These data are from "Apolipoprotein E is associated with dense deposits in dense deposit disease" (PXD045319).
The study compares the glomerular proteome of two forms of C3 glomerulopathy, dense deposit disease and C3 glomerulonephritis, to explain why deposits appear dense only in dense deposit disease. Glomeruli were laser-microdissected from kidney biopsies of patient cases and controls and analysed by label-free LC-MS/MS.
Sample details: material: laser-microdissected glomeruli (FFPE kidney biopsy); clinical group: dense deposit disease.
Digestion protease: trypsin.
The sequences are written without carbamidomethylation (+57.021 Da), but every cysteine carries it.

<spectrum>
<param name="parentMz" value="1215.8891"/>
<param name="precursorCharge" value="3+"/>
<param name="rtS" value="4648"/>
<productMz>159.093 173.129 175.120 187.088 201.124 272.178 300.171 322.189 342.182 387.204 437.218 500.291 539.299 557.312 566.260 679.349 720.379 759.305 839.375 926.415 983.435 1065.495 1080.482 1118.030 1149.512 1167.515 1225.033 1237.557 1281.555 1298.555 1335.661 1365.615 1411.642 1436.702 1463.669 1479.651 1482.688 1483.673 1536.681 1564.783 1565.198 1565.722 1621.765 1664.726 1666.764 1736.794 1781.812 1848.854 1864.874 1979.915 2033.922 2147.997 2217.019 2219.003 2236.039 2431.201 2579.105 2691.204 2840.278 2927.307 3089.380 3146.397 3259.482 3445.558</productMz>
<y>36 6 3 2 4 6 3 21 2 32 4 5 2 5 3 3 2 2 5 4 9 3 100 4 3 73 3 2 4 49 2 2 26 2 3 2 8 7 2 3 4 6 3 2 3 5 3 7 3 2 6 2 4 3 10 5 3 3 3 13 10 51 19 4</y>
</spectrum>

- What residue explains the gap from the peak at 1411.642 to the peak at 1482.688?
  The gap equals 71.046 and corresponds to alanine (A), which has a residue mass of 71.037.

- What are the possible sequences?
  SLWIGYSFLMHTGAGDQGGGQALMSPGSCLEDFR 99%

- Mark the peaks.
  159.093 [W immonium]; 173.129 [a_2]; 175.120 [y_1]; 201.124 [b_2]; 272.178 [int(LW-CO)]; 300.171 [int(LW)]; 322.189 [y_2]; 387.204 [b_3]; 437.218 [y_3]; 500.291 [b_4]; 539.299 [b_5-H2O]; 557.312 [b_5]; 566.260 [y_4]; 679.349 [y_5]; 720.379 [b_6]; 839.375 [y_6]; 926.415 [y_7]; 983.435 [y_8]; 1080.482 [y_9]; 1118.030 [b_22++]; 1149.512 [y_10-H2O]; 1167.515 [y_10]; 1281.555 [y_25-NH3++]; 1298.555 [y_11]; 1335.661 [b_11]; 1411.642 [y_12]; 1436.702 [b_12]; 1463.669 [y_28++]; 1482.688 [y_13]; 1536.681 [y_29-NH3++]; 1564.783 [b_14]; 1565.198 [y_30-NH3++]; 1736.794 [b_16]; 1781.812 [y_17]; 1864.874 [b_17]; 2217.019 [b_22-H2O]; 2579.105 [y_25]; 3089.380 [y_29]; 3146.397 [y_30]; 3259.482 [y_31]; 3445.558 [y_32]

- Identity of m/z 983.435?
  Peak at m/z 983.435, assigned y_8: the last 8 residues (GSCLEDFR), charge 1+.

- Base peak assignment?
  At m/z 1080.482: y_9, corresponding to the last 9 residues (PGSCLEDFR), charge 1+.

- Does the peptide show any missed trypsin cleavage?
  Count: 0.